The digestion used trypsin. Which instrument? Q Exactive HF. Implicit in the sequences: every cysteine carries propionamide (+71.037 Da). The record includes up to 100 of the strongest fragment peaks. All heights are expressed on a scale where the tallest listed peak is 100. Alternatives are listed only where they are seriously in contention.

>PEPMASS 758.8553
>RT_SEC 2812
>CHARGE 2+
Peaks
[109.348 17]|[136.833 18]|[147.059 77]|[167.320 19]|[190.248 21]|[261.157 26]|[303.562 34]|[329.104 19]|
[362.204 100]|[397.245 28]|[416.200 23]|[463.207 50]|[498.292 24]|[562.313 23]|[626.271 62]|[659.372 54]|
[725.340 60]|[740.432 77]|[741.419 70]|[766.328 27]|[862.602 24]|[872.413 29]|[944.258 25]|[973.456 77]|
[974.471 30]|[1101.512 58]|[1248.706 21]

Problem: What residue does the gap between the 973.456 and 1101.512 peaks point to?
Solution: The spacing comes out at 128.056. That corresponds to glutamine (Q), residue mass 128.059.

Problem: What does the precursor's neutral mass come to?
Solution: 1515.696 Da, found by subtracting 1.00728 from the m/z and multiplying the difference by 2.

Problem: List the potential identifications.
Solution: {"AGLCQTFVYGGCR": "99%"}

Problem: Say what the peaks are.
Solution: {"463.207": "y4", "626.271": "y5", "725.340": "y6", "872.413": "y7", "973.456": "y8", "1101.512": "y9", "416.200": "b4"}

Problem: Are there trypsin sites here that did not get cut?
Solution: None were missed.

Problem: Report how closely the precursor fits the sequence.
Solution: The calculated m/z equals 758.8554; accordingly, the error equals -0.1 ppm.

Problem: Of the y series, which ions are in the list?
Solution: y4, y5, y6, y7, y8 and y9.